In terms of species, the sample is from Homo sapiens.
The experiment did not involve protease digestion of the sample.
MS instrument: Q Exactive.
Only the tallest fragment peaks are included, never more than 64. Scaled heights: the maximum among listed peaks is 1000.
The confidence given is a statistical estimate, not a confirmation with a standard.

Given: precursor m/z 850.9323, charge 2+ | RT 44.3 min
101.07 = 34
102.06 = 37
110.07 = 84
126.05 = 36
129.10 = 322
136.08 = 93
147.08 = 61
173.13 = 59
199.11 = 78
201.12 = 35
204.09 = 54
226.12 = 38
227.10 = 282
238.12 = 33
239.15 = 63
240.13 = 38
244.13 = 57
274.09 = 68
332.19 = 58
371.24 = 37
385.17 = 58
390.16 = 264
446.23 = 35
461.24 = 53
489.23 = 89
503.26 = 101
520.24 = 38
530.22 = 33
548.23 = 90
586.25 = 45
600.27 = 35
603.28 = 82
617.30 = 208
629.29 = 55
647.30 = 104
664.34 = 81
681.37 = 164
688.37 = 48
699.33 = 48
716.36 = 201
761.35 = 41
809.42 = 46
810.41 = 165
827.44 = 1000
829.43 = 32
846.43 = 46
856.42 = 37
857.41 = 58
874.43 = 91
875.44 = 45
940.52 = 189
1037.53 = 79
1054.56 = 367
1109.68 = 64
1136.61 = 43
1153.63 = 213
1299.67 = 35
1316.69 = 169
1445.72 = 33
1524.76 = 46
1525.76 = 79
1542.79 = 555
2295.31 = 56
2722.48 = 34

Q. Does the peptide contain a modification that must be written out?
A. No modification to report.

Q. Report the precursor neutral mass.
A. First m/z − 1.00728, then × 2: 1699.850 Da.

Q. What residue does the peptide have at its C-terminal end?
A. Glutamine (Q).

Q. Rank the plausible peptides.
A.
1) ASPEYVNLPINGNGKQ | confident, 99%

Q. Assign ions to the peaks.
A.
147.08  y1
332.19  y3
446.23  y4
503.26  y5
617.30  y6
827.44  y8
940.52  y9
1054.56  y10
1153.63  y11
1316.69  y12
1542.79  y14
385.17  b4
548.23  b5
647.30  b6
761.35  b7
874.43  b8
600.27  y6-NH3
810.41  y8-NH3
1037.53  y10-NH3
1136.61  y11-NH3
1299.67  y12-NH3
1525.76  y14-NH3
238.12  b3-H2O
530.22  b5-H2O
629.29  b6-H2O
856.42  b8-H2O
857.41  b8-NH3
520.24  a5
199.11  internal-PE-CO
227.10  internal-PE
390.16  internal-PEY
489.23  internal-PEYV
603.28  internal-PEYVN
716.36  internal-PEYVNL
101.07  imm Q
102.06  imm E
136.08  imm Y

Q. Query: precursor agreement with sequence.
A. Using the theoretical m/z of 850.9338, one obtains an error of -1.7 ppm.

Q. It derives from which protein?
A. Glutathione S-transferase P (GSTP1, P09211), residues 195 to 210.